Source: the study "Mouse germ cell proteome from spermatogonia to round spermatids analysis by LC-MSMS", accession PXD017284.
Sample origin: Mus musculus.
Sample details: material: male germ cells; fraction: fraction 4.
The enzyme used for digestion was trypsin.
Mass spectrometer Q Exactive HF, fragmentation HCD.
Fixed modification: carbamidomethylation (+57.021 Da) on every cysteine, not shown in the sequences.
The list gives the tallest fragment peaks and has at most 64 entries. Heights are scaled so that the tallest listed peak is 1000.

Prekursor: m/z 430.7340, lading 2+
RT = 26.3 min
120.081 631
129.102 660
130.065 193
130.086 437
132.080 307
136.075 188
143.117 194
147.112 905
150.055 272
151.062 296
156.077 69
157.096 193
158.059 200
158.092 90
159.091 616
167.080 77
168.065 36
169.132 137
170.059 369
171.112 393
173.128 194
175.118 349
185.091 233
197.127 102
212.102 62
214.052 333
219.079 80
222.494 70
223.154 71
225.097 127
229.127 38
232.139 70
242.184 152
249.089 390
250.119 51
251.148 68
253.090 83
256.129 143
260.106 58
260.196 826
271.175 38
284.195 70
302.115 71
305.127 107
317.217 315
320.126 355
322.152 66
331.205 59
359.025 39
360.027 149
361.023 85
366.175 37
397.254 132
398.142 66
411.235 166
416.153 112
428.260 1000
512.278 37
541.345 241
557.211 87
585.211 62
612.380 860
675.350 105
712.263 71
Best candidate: TM[+15.9949]ALPVGR
ID confidence: 0.99
Molecular formula: C36H65N11O11S; Monoisotopic mass: 859.4586 Da; Precursor error: -6.0 ppm; Cleavages seen: 6 of 7; Source protein: Anaphase-promoting complex subunit 1 (Anapc1, P53995); Organism: Mus musculus; Measured neutral mass: 859.453 Da; Order taken from the database: T1-M2
Fragment ions:
158.092	y1-NH3
175.118	y1
185.091	b2-CH4SO
232.139	y2
249.089	b2
256.129	b3-CH4SO
271.175	y5^2
302.115	b3-H2O
320.126	b3
331.205	y3
411.235	y4-NH3
428.260	y4
541.345	y5
612.380	y6